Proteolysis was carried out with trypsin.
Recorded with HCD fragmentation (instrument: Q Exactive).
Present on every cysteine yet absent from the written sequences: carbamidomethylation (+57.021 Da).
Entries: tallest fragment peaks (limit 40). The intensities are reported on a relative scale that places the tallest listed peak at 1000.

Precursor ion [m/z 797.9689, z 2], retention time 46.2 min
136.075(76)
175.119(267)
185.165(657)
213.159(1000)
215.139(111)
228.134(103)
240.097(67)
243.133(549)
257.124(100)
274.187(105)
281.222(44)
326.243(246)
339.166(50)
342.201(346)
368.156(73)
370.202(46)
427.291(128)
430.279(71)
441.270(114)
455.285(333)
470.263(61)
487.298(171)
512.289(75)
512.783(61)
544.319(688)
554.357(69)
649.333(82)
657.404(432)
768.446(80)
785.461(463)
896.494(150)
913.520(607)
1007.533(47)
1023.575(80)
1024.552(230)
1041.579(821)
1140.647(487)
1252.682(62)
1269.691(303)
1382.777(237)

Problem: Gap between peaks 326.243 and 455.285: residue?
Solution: For a gap of 129.042, the match is glutamate (E), with residue mass 129.043.

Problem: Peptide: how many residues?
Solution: Its length is 15 residues.

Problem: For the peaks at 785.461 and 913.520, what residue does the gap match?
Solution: The gap is 128.059, which matches glutamine (Q), residue mass 128.059.

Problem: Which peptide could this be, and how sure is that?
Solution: LVLEVQQQLGGGVVR
Conf.: firm
Not ruled out: none

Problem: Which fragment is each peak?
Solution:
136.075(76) [?]
175.119(267) [y_1]
185.165(657) [a_2]
213.159(1000) [b_2]
215.139(111) [LE-CO internal]
228.134(103) [VQ internal]
240.097(67) [?]
243.133(549) [LE internal]
257.124(100) [QQ internal]
274.187(105) [y_2]
281.222(44) [?]
326.243(246) [b_3]
339.166(50) [?]
342.201(346) [VLE internal]
368.156(73) [?]
370.202(46) [?]
427.291(128) [a_4]
430.279(71) [y_4]
441.270(114) [VLEV internal]
455.285(333) [b_4]
470.263(61) [LEVQ internal]
487.298(171) [y_5]
512.289(75) [?]
512.783(61) [y_10-NH3++]
544.319(688) [y_6]
554.357(69) [b_5]
649.333(82) [?]
657.404(432) [y_7]
768.446(80) [?]
785.461(463) [y_8]
896.494(150) [y_9-NH3]
913.520(607) [y_9]
1007.533(47) [?]
1023.575(80) [?]
1024.552(230) [y_10-NH3]
1041.579(821) [y_10]
1140.647(487) [y_11]
1252.682(62) [?]
1269.691(303) [y_12]
1382.777(237) [y_13]